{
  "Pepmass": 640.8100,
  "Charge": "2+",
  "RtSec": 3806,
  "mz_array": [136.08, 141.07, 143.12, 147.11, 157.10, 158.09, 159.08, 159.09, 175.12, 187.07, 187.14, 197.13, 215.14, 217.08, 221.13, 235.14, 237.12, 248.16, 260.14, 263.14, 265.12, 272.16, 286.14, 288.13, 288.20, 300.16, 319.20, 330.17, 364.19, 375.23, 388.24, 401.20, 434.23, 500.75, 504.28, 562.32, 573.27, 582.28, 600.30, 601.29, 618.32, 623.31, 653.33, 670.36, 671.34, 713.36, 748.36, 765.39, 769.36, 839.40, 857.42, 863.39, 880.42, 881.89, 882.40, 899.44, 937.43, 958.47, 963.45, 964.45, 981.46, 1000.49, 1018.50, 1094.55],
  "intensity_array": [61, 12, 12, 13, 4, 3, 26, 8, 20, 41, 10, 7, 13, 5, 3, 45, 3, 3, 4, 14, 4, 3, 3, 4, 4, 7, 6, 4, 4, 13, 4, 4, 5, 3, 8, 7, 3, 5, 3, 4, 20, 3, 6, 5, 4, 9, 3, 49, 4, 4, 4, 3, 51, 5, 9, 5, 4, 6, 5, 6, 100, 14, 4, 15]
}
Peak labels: 158.09 y1-NH3 | 159.08 a2 | 175.12 y1 | 187.07 b2 | 187.14 IT-CO internal | 197.13 IT-H2O internal | 215.14 IT internal | 217.08 TD internal | 272.16 a3 | 288.20 y2 | 300.16 b3 | 330.17 ITD internal | 375.23 y3 | 401.20 b4 | 504.28 y4 | 601.29 y5-NH3 | 618.32 y5 | 748.36 y6-NH3 | 765.39 y6 | 863.39 y7-NH3 | 880.42 y7 | 963.45 y8-H2O | 981.46 y8 | 1094.55 y9
Candidates, best first:
- GEITDFNESLR	99%
Modifications: none
Chemical formula: C54H85N15O21
Theoretical neutral mass: 1279.6044 Da
Error: +0.8 ppm
Backbone bonds with an ion: 9 of 10
From protein: Phosphoserine phosphatase (serB, Q1LNM5)
Position in protein: 115-125
Stretches of unproven order: G1-E2

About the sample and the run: The material is from Cupriavidus metallidurans CH34. Experimental condition: medium: Tris-buffered mineral salt medium with sodium gluconate. Digestion enzyme: trypsin. The instrument in this experiment was Orbitrap Exploris 480; ions were fragmented by HCD.